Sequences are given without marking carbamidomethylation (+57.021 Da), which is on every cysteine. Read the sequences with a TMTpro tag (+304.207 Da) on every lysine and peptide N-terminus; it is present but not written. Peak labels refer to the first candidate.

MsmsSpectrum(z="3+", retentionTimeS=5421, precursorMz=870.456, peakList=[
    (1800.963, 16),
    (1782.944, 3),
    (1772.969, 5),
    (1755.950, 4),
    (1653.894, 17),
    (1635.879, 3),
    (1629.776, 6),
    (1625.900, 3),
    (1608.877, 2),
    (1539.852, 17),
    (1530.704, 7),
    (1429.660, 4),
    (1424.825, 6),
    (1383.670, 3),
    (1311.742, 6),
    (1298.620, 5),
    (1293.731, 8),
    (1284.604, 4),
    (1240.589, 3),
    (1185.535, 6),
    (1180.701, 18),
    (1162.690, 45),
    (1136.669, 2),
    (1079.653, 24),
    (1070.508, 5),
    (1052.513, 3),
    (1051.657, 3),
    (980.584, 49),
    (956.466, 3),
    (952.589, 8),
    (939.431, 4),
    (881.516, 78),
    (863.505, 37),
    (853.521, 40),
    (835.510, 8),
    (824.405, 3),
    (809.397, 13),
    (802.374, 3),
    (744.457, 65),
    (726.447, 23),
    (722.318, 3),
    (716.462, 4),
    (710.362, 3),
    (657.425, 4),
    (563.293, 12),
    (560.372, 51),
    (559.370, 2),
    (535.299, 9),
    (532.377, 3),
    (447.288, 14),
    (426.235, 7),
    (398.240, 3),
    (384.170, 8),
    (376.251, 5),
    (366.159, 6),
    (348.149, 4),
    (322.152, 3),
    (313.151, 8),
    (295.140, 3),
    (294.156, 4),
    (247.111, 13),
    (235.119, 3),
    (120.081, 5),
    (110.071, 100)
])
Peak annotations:
y2 +PM 247.111
y3 +H 384.170
y7 809.397
y8 +F 956.466
y9 +N 1070.508
y10 +D 1185.535
y11 +L 1298.620
y12 +M 1429.660
y13 +T 1530.704
y14 +V 1629.776
b1 +A 376.251
b2 +A 447.288
b3 +L 560.372
b4 +P 657.425
b5 +S 744.457
b6 +H 881.516
b7 +V 980.584
b8 +V 1079.653
b9 +T 1180.701
b10 +M 1311.742
b11 +L 1424.825
b12 +D 1539.852
b13 +N 1653.894
b14 +F 1800.963
y3-H2O 366.159
y8-NH3 939.431
b5-H2O 726.447
b6-H2O 863.505
b9-H2O 1162.690
b10-H2O 1293.731
b13-H2O 1635.879
b14-H2O 1782.944
a3 532.377
a5 716.462
a6 853.521
a7 952.589
a8 1051.657
a13 1625.900
a14 1772.969
int. HP 235.119
int. PTN-H2O 295.140
int. PTN 313.151
int. PSH 322.152
int. PTNL 426.235
int. PTNLH 563.293
H immonium 110.071
F immonium 120.081
Candidate: AALPSHVVTMLDNFPTNLHPM
Confidence: 99%
Other possibilities: -
Calculated mass: 2608.3466 Da
Bonds covered: 16 of 20
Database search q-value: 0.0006
Measured neutral mass: 2608.346 Da
Specificity: one end was not made by the enzyme
Residues whose order the peaks leave open: P15-L18, P20-M21

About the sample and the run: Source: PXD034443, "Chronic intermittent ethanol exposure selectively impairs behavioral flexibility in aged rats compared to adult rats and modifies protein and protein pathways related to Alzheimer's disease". The sample derives from Rattus norvegicus. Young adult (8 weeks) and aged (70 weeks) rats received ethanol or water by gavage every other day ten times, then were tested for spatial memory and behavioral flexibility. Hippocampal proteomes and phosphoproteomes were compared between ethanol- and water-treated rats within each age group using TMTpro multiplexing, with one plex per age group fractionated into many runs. The sample: material: hippocampus; time: aged (70 weeks old at start); tmt mix: ethanol gavage and water gavage rats; fraction: 12. Enzyme: trypsin. Mass spectrometer: Q Exactive HF.